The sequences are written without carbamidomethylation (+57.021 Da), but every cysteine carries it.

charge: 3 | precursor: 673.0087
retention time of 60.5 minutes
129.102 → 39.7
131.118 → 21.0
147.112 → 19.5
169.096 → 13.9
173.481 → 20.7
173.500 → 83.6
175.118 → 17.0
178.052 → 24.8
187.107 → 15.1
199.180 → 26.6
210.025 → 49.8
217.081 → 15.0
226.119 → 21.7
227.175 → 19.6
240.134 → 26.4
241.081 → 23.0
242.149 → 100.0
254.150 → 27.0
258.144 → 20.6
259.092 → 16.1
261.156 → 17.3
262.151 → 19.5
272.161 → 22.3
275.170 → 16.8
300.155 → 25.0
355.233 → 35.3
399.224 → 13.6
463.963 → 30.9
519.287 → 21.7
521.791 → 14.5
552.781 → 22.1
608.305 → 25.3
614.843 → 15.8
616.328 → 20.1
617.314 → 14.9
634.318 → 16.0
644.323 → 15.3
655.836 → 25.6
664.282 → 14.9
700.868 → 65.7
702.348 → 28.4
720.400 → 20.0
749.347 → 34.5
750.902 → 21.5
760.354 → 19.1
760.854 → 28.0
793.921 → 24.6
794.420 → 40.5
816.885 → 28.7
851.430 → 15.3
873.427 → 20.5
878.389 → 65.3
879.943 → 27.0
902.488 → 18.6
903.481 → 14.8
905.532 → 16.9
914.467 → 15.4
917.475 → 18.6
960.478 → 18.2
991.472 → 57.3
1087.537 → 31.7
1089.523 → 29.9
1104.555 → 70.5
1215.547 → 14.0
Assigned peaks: y1 at 147.112; y10 at 1087.537; y14++ at 760.354; y15++ at 816.885; y16++ at 873.427; b3 at 272.161; y1-H2O at 129.102; y3-NH3 at 355.233; b3-H2O at 254.150; y14++ 13C at 760.854
Sequence: GTILISSEEGETEANNPKK, 0.90
Modified residues: none | Elemental formula: C84H141N23O34 | Precursor mass error: +1.6 ppm | Cleavages seen: 5 of 18 | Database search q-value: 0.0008 | Residues whose order the peaks leave open: G1-I3, S6-E9, G10-K18
Further peaks fit a co-eluting peptide: LQLLEDDKESR [z=2] - y1 at 175.118; b2 at 242.149; y2 at 262.151; y4 at 519.287; y5 at 634.318; y8 at 991.472; y9 at 1104.555

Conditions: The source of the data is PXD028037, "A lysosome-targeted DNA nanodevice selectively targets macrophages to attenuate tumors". Sample organism: Mus musculus. The study asks why tumor-associated macrophages cross-present antigens poorly, linking this to hyperactive lysosomal cysteine protease activity, and tests a lysosome-targeted DNA nanodevice (E64-DNA) that inhibits these proteases in mouse tumor models. Proteomics compared whole-cell lysates of M1 and M2 bone marrow-derived macrophages and sorted M1-like and M2-like tumor-associated macrophages. Protease for the digest: trypsin. Mass spectrometer: Orbitrap Fusion Lumos. Fragmentation method: HCD.